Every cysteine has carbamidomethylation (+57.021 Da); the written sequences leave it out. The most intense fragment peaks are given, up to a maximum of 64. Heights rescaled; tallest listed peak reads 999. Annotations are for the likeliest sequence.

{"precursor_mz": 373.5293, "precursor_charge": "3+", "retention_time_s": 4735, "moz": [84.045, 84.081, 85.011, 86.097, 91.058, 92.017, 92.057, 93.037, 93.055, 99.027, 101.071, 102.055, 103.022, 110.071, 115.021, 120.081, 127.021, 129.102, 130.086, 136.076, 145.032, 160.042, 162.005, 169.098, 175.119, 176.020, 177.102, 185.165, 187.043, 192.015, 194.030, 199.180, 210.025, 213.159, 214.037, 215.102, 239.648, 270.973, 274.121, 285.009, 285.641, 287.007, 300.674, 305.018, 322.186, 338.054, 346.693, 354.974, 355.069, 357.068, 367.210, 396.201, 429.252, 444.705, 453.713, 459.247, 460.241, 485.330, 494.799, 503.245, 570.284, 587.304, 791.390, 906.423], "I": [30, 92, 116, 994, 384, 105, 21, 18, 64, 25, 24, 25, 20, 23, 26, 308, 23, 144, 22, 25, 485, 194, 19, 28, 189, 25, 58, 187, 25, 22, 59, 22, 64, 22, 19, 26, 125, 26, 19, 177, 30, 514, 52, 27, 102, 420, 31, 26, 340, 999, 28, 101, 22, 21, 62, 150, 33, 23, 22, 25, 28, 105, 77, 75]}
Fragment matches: y1 (175.119) | y2 (322.186) | y3 (459.247) | y4 (587.304) | y6 (791.390) | y6^2+ (396.201) | y7 (906.423) | y7^2+ (453.713) | y8^2+ (503.245) | b2 (213.159) | y4-NH3 (570.284) | y4-NH3^2+ (285.641) | y7-H2O^2+ (444.705) | a2 (185.165) | immonium Q-NH3 (84.045) | immonium L/I (86.097) | immonium Q (101.071) | immonium H (110.071) | immonium F (120.081)
Assignment: IVDGFQHFR (0.99)
Mods: none | Chemical formula: C52H75N15O13 | Precursor error: -0.7 ppm | Intensity explained: 34% | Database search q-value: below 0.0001 | Source protein: Carbonic anhydrase (PA0102, Q9I730) | Residues: 25-33

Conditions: Sample organism: Pseudomonas aeruginosa PAO1. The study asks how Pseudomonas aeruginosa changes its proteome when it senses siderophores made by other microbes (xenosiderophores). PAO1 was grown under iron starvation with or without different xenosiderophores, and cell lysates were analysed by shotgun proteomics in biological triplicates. The sample: strain: PAO1; material: cell lysate; medium: iron-starvation medium. The protein sample was treated with trypsin for digestion. Spectra from Q Exactive.